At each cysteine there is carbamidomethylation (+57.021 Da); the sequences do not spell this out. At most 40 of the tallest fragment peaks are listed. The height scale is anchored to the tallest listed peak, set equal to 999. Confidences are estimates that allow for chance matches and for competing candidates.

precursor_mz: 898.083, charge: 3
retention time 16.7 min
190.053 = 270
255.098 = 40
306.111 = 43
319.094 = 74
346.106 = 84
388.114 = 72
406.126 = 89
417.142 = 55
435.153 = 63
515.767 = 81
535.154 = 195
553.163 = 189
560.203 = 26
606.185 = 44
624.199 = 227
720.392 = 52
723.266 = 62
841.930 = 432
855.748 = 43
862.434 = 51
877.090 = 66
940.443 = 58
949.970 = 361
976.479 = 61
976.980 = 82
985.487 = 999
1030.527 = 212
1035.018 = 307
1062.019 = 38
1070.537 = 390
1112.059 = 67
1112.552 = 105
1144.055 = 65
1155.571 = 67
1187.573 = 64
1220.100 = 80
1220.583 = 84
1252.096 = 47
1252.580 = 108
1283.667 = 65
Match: (ac)-M(ox)ESM(ox)AVATDGGERPGVPAGSGLSASQR [90%]
Modifications: acetylation on the N-terminus, oxidation on M1 and oxidation on M4
Formula: C107H178N34O43S2
Share of listed intensity explained: 91%
Cleavages seen: 12 of 26
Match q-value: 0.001
Fragment assignments:
ion	m/z
y21 2+	985.487
y18 2+	841.930
y23 2+	1070.537
y20 2+	949.970
y22 2+	1035.018
b1	190.053
b5	624.199
y11	1030.527
b4-H2O	535.154
b4	553.163
y24-CH4SO 2+ isotope	1112.552
b3	406.126
y21-NH3 2+	976.980
y11 2+	515.767
y26-CH4SO 2+	1220.100
b2	319.094
b3-H2O	388.114
y25-CH4SO 2+	1155.571
y24-CH4SO 2+	1112.059
y24 2+	1144.055
y14	1283.667
y25 2+	1187.573
int(ESM(ox)A)	435.153
b6	723.266
y21-H2O 2+	976.479
y15 2+	720.392
y9	862.434
y26 2+	1252.096
b5-H2O	606.185
int(SM(ox)A)	306.111
b2-CH4SO	255.098
y23-NH3 2+	1062.019
b5-CH4SO	560.203

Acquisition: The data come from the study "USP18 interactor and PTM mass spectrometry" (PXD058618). Material from Homo sapiens was analysed. Experimental condition: strain: HEK293T; material: cells (immunoprecipitate gel band); extract: anti-FLAG immunoprecipitation. Digestion protease: trypsin. Instrument used: Q Exactive HF. Fragmentation used: HCD.